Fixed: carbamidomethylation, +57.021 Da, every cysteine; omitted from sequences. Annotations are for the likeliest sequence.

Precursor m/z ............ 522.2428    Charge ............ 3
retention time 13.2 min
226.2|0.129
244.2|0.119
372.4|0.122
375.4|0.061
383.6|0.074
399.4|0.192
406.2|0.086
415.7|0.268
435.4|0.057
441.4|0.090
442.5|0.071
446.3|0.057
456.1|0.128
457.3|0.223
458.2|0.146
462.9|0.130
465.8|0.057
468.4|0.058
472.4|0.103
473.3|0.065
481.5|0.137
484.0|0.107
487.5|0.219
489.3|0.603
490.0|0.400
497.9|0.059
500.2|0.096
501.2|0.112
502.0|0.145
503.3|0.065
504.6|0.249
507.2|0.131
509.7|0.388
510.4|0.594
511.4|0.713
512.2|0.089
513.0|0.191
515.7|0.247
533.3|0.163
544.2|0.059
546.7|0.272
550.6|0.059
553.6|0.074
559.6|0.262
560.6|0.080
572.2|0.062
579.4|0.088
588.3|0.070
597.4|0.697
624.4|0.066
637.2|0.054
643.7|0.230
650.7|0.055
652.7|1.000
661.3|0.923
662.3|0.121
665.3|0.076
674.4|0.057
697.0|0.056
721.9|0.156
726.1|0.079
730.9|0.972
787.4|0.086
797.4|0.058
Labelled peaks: 624.4 (y6), 787.4 (y7), 511.4 (y9(2+)), 546.7 (y10(2+)), 597.4 (y11(2+)), 661.3 (y12(2+)), 441.4 (y12(3+)), 726.1 (y13(2+)), 244.2 (b2), 544.2 (b5), 507.2 (b9(2+)), 456.1 (b4-NH3)
Putative peptide: NEQTAPHYASGYAR
Certainty: confident
Modified residues: none
Molecular formula: C67H97N21O23
Intensity explained: 27%
Backbone bonds with an ion: 8 of 13
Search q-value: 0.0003
Observed mass: 1563.707 Da

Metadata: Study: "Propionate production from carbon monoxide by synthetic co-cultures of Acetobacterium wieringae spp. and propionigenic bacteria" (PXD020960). The study's record names Acetobacterium wieringae and Anaerotignum neopropionicum DSM 3847. The sample: strain: Acetobacterium wieringae strain JM + Anaerotignum neopropionicum DSM 3847; material: cell pellet; treatment: carbon monoxide with 20 mM acetate; medium: basal medium with 1 mM formate, 0.1 g/L yeast extract, 20 mM acetate, CO/N2/CO2 (50:30:20) headspace; time: day 4; extract: SDS lysate, in-gel trypsin digest; fraction: gel slice 1. Proteolysis: trypsin. Setup: LTQ Orbitrap, CID. Fragments were measured at unit resolution, so match them within 0.5 m/z.